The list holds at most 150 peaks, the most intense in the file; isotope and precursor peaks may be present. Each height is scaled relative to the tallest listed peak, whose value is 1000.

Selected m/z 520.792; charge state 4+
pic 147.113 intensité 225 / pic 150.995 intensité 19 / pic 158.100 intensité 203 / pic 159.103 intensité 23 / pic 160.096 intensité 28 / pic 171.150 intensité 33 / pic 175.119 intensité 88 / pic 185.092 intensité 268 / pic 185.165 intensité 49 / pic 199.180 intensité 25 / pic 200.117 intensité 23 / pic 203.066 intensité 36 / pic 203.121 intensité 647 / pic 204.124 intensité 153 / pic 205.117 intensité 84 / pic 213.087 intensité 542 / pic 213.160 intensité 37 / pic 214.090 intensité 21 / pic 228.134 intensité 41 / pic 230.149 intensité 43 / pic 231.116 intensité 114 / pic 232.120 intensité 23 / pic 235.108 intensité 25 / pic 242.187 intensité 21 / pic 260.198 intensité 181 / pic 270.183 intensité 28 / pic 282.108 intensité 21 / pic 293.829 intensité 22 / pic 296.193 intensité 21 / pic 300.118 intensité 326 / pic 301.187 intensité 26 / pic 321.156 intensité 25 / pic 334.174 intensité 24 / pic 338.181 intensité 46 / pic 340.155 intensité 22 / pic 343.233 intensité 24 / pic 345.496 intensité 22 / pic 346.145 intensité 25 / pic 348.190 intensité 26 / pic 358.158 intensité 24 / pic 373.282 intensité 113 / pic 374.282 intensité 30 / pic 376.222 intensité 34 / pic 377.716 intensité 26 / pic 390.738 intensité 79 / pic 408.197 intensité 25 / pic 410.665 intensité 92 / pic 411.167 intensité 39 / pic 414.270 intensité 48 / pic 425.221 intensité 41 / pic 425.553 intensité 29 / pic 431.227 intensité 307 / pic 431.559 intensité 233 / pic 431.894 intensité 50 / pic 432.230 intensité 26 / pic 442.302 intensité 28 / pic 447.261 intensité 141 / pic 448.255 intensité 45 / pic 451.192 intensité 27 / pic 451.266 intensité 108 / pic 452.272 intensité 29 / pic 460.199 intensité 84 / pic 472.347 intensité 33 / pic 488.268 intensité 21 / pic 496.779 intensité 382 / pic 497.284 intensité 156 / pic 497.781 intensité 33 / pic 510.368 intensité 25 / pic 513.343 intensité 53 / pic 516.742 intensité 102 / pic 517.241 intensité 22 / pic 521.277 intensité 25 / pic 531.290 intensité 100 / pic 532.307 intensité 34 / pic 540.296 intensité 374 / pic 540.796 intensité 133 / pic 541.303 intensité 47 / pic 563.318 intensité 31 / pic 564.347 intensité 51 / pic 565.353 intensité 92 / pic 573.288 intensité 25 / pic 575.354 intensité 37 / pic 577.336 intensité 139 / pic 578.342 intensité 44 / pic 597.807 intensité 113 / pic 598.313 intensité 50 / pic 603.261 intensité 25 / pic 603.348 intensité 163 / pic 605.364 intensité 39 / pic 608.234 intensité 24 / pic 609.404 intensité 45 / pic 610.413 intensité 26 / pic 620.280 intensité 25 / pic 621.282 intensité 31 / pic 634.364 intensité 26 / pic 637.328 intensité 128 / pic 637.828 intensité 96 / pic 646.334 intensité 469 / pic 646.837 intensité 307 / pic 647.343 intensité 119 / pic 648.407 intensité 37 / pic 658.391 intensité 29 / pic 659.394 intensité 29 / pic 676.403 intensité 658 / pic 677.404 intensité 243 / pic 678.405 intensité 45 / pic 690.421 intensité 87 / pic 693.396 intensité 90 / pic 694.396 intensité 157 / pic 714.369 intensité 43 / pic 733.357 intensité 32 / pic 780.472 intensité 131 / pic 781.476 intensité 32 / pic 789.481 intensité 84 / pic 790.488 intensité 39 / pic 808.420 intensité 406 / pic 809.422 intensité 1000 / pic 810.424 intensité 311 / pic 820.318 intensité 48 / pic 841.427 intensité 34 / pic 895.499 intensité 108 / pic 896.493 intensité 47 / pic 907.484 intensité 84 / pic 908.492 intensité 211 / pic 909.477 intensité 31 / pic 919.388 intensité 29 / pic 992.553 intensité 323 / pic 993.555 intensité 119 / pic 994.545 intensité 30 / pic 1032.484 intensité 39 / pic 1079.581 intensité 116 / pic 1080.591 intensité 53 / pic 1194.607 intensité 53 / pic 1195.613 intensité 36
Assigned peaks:
- y1, 147.113
- y2, 260.198
- y3, 373.282
- y4, 472.347
- y5, 609.404
- y7, 780.472
- y7^2, 390.738
- y8, 895.499
- y8^2, 448.255
- y9, 992.553
- y9^2, 496.779
- y10, 1079.581
- y10^2, 540.296
- y11, 1194.607
- y11^2, 597.807
- y12^2, 646.334
- y12^3, 431.227
- b2, 230.149
- b3, 343.233
- b4, 442.302
- b5, 605.364
- b6, 676.403
- b7, 789.481
- y2-H2O, 242.187
- y9-NH3^2, 488.268
- y10-H2O^2, 531.290
- y12-H2O^2, 637.328
- b6-H2O, 658.391
- a6, 648.407
- internal PDS-H2O, 282.108
- internal PDS, 300.118
- internal VYA, 334.174
- internal YAL, 348.190
- internal IVY, 376.222
- internal GNHV, 408.197
- internal IVYA, 447.261
- internal PDGNHV, 620.280
- y3 13C, 374.282
- y12^3 13C, 431.559
- y12^3 13C2, 431.894
- y12^3 13C3, 432.230
- y9^2 13C, 497.284
- y9^2 13C2, 497.781
- y10^2 13C, 540.796
- y10^2 13C2, 541.303
- y11^2 13C, 598.313
- y12-H2O^2 13C, 637.828
- y12^2 13C, 646.837
- y12^2 13C2, 647.343
- b6 13C, 677.404
- b6 13C2, 678.405
- y7 13C, 781.476
- b7 13C, 790.488
- y9 13C, 993.555
- y10 13C, 1080.591
- y11 13C, 1195.613
Top hit: TKIVYALPDSPDGNHVLLK
Match probability: 99%
Formula: C95H154N24O28 | Share of listed intensity explained: 49% | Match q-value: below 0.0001 | Protein's organism: Nematostella vectensis | Neutral mass: 2079.139 Da

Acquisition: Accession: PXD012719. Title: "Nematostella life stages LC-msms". Species sampled: Nematostella vectensis. The peptides result from digestion with trypsin. Instrument used: Q Exactive. Fragmentation used: HCD.